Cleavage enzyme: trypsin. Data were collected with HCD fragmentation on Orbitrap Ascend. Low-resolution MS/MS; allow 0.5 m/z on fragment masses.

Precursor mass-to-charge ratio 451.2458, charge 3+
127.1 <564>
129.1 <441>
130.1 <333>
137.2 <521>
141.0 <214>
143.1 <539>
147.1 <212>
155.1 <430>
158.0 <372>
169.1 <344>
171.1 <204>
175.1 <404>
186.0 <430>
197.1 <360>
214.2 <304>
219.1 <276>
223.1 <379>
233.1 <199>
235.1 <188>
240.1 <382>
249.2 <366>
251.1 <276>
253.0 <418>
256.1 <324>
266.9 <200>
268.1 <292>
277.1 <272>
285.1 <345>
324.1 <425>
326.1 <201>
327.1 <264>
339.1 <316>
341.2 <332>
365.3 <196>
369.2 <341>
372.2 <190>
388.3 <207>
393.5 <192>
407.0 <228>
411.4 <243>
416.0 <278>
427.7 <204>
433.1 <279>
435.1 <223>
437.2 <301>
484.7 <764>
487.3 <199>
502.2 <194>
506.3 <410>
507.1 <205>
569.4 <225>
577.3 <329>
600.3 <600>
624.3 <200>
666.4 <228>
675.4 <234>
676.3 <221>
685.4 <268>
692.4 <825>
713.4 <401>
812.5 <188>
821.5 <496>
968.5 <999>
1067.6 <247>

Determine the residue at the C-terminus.
Lysine (K)

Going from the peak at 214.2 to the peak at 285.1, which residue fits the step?
Gap 70.9: alanine (A), residue mass 71.0.

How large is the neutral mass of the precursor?
By the relation M = (m/z − 1.00728) × 3, M is 1350.716 Da.

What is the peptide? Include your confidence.
VNAVFEWHITK[Label:13C(6)15N(2)] (99%)

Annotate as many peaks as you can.
y_1 at 155.1 | a_2 at 186.0 | b_2-NH3 at 197.1 | b_2 at 214.2 | y_2 at 256.1 | b_3-NH3 at 268.1 | b_3 at 285.1 | y_3 at 369.2 | y_6(2+) at 411.4 | y_7(2+) at 484.7 | y_4 at 506.3 | y_5 at 692.4 | y_6 at 821.5 | y_7 at 968.5 | y_8 at 1067.6

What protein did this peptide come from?
Peroxisomal multifunctional enzyme type 2 (HSD17B4, P51659), residues 646 to 656.